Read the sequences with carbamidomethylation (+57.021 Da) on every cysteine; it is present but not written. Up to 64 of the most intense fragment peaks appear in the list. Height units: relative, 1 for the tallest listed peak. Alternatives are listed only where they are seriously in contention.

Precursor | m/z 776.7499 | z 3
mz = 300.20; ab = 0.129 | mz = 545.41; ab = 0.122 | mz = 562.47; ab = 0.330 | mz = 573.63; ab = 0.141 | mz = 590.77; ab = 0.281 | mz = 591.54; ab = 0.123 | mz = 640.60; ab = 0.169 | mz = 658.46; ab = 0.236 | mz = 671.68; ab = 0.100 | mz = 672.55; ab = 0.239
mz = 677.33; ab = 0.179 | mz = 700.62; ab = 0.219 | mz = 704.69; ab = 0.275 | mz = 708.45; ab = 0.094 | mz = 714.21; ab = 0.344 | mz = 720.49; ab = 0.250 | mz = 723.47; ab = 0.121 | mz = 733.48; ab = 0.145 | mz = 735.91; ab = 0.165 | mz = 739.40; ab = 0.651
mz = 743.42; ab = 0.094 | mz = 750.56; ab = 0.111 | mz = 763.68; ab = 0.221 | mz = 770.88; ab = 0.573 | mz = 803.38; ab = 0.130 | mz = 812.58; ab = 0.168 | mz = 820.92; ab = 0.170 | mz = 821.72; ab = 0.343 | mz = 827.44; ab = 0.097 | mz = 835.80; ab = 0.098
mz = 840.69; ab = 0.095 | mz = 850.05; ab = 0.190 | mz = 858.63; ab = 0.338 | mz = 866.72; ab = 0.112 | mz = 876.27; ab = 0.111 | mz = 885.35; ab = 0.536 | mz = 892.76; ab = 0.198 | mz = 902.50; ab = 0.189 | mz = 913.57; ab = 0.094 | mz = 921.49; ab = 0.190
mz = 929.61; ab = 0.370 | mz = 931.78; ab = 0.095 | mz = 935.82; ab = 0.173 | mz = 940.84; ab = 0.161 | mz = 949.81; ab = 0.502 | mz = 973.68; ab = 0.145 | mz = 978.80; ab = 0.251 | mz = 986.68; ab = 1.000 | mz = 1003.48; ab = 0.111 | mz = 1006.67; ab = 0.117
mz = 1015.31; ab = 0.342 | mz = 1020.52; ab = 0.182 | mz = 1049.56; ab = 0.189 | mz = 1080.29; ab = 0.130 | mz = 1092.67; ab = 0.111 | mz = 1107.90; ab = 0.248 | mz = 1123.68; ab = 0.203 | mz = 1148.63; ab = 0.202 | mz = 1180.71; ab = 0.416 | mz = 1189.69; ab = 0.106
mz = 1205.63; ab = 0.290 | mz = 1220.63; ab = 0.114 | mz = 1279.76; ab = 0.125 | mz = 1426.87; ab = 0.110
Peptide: LGEMEKDVFVGHGASLLLKER
Match probability: 99%
Modifications: none; Theoretical neutral mass: 2327.2308 Da; Error: -1.2 ppm; Bonds covered: 15 of 20; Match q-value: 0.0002; Measured neutral mass: 2327.228 Da
Annotation:
  300.20 b3+
  545.41 y4+
  562.47 y10++
  590.77 y11++ or y16+++
  640.60 y12++
  658.46 y5+
  677.33 y18+++
  700.62 b13++
  714.21 y13++
  735.91 b14++
  739.40 y20+++
  763.68 y14++
  770.88 p-H2O+++
  803.38 b7+
  820.92 y15++
  835.80 b16++
  858.63 y7+
  885.35 y16++
  892.76 b17++
  902.50 b8+
  929.61 y8+
  949.81 y17++
  986.68 y9+
  1015.31 y18++
  1049.56 b9+
  1123.68 y10+
  1148.63 b10+
  1180.71 y11+
  1205.63 b11+
  1279.76 y12+
  1426.87 y13+

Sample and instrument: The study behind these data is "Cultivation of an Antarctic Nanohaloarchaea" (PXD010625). Sample details: run type: fraction series; organism: Candidatus Nanohaloarchaeum antarcticus with Halorubrum lacusprofundi (enrichment co-culture); material: cells (whole cell protein extract); extract: SDS-PAGE gel slice, in-gel trypsin digest; fraction: gel slice 52-95 kDa. Enzyme: trypsin. Spectra from Orbitrap Fusion Lumos. Fragments were measured at unit resolution, so match them within 0.5 m/z.